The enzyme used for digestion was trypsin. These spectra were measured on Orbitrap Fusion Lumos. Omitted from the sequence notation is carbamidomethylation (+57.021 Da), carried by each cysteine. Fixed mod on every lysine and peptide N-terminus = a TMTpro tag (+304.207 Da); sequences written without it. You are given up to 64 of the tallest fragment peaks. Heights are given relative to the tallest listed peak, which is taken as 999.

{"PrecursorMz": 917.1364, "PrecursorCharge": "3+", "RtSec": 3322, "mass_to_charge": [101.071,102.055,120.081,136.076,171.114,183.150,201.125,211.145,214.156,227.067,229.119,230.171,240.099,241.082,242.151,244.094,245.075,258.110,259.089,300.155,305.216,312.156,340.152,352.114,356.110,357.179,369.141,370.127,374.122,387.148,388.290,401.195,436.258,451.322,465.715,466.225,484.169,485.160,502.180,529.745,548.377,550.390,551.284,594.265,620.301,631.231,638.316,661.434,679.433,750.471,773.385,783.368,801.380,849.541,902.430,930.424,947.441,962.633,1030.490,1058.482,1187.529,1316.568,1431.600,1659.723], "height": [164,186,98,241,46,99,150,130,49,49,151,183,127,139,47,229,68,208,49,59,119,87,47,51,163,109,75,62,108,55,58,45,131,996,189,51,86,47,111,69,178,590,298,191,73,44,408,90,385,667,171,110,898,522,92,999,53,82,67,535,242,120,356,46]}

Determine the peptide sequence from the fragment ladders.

The precursor at m/z 917.1364, charge 3+, has a neutral mass of 2748.387 Da.

Starting from water plus a proton (19.018), the y series reads from the C-terminus:
y1 451.322: +432.304 = K(+304.21)
y2 550.390: +99.068 = V
y3 679.433: +129.043 = E
y4 750.471: +71.038 = A
y5 849.541: +99.070 = V
y6 962.633: +113.092 = L/I
Last y ion to whole peptide (MH+): 1786.76 = a stretch of undetermined residues

Starting from a proton (1.007), the b series reads from the N-terminus:
b1 436.258: +435.251 = M with the terminal +304.21
b2 551.284: +115.026 = D
b3 638.316: +87.032 = S
b4 801.380: +163.064 = Y
b5 930.424: +129.044 = E
b6 1058.482: +128.058 = Q
b7 1187.529: +129.047 = E
b8 1316.568: +129.039 = E
b9 1431.600: +115.032 = D
b11 1659.723: +228.123 = a mass that would fit D + L/I, or E + V

Between the cleavages of b 1659.723 and y 962.633, by the precursor mass: 128.05 = Q

These steps get as far as MDSYEQEED<gap 228.123>QLVAEVK, leaving the gaps open. I and L are not distinguished.

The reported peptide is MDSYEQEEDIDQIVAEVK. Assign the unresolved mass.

228.123: ID, 228.111 by calculation
Peptide mass: 2748.366 Da (calculated).

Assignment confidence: 99%
Fragment annotation:
  451.322 y1 +K
  550.390 y2 +V
  679.433 y3 +E
  750.471 y4 +A
  849.541 y5 +V
  962.633 y6 +I
  436.258 b1 +M
  551.284 b2 +D
  638.316 b3 +S
  801.380 b4 +Y
  930.424 b5 +E
  1058.482 b6 +Q
  1187.529 b7 +E
  1316.568 b8 +E
  1431.600 b9 +D
  1659.723 b11 +ID
  620.301 b3-H2O
  783.368 b4-H2O
  773.385 a4
  902.430 a5
  1030.490 a6
  171.114 int(VA)
  201.125 int(DI-CO)
  214.156 int(QI-CO)
  229.119 int(DI)
  240.099 int(EQ-H2O)
  242.151 int(QI)
  244.094 int(DQ)
  258.110 int(EQ)
  300.155 int(VAE)
  356.110 int(EED-H2O)
  357.179 int(IDQ)
  374.122 int(EED)
  502.180 int(QEED)
  101.071 Q immonium
  102.055 E immonium
  136.076 Y immonium
  305.216 cleaved tag